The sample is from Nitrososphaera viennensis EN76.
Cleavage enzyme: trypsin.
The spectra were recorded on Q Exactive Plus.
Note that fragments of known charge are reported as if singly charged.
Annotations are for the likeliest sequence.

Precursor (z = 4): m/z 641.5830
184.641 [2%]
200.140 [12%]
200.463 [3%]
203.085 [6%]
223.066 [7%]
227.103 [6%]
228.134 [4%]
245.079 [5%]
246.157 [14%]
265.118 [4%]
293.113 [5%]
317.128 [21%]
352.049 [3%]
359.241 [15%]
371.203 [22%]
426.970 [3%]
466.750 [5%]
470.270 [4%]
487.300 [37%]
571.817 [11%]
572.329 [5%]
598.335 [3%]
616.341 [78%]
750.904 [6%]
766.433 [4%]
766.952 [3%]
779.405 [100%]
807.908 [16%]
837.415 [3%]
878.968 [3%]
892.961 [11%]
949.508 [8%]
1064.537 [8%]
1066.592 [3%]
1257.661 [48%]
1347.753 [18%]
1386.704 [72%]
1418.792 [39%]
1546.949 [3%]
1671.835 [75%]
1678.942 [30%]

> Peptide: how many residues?
21 residues.

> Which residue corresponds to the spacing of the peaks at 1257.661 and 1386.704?
The peaks are 129.043 apart, matching glutamate (E) with residue mass 129.043.

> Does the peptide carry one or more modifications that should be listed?
None.

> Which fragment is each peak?
246.157,y2 +AR
359.241,y3 +L
487.300,y4 +Q
616.341,y5 +E
779.405,y6 +Y
949.508,y8 +GL
1064.537,y9 +D
371.203,b3 +RVD
466.750,b7++
571.817,b9++ +PI
1257.661,b10 +D
1386.704,b11 +E
807.908,b13++ +LD
1671.835,b14 +G
892.961,b15++ +L
470.270,y4-NH3
598.335,y5-H2O
245.079,internal DE
265.118,internal EY-CO
293.113,internal EY

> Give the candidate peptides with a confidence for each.
RVDLREYPIDELDGLYEQLAR
Match confidence: high

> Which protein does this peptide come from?
Histidinol-phosphate aminotransferase (hisC, A0A060HT08), residues 51 to 71.

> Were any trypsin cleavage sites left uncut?
Missed after R1 and R5; count 2.